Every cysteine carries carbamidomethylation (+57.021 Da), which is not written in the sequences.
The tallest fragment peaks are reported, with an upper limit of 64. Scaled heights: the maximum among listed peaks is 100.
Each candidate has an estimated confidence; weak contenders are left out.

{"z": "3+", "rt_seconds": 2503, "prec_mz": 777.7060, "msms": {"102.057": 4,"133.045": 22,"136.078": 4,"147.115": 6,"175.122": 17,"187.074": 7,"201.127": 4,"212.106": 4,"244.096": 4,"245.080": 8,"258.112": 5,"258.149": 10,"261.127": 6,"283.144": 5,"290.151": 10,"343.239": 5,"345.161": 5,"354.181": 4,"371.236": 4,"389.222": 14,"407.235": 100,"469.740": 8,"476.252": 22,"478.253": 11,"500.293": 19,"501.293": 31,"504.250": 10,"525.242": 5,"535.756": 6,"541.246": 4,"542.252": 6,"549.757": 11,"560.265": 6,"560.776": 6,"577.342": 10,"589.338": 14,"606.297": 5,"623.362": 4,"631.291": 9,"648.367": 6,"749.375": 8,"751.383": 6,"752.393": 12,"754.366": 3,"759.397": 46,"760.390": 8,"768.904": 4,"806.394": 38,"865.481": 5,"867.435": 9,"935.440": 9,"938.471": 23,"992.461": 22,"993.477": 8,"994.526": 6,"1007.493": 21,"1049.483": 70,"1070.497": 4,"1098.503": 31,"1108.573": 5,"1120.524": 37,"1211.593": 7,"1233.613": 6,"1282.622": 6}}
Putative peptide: IVSHSVEDACLAGGEGCLSVDR [confident]
Molecular formula: C94H155N29O36S2 | Calculated monoisotopic mass: 2330.0631 Da | Mass error: +14.2 ppm | Explained intensity: 51% | Cleavages seen: 15 of 21 | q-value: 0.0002 | Organism: Brochothrix thermosphacta
Fragment matches: [(1049.483, "y_10"), (806.394, "y_7"), (1120.524, "y_11"), (1098.503, "b_10"), (938.471, "b_9"), (476.252, "y_4"), (133.045, "imm. C(cam)"), (992.461, "y_9"), (175.122, "y_1"), (389.222, "y_3"), (589.338, "y_5"), (549.757, "b_10²⁺"), (290.151, "y_2"), (935.440, "y_8"), (867.435, "b_8"), (245.080, "ED internal"), (749.375, "y_6"), (469.740, "b_9²⁺"), (1211.593, "b_11"), (187.074, "DA internal"), (1282.622, "b_12"), (1233.613, "y_12"), (525.242, "y_10²⁺"), (345.161, "ACL internal"), (606.297, "b_11²⁺"), (201.127, "LS internal"), (623.362, "b_6"), (244.096, "GGE internal"), (102.057, "imm. E")]

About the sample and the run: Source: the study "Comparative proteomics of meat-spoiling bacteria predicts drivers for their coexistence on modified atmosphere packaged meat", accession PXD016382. Sample details: material: bacterial cells; medium: meat simulation medium; time: exponential growth phase. Digestion was done with trypsin. Mass spectrometer: Q Exactive HF-X. Fragmentation method: HCD.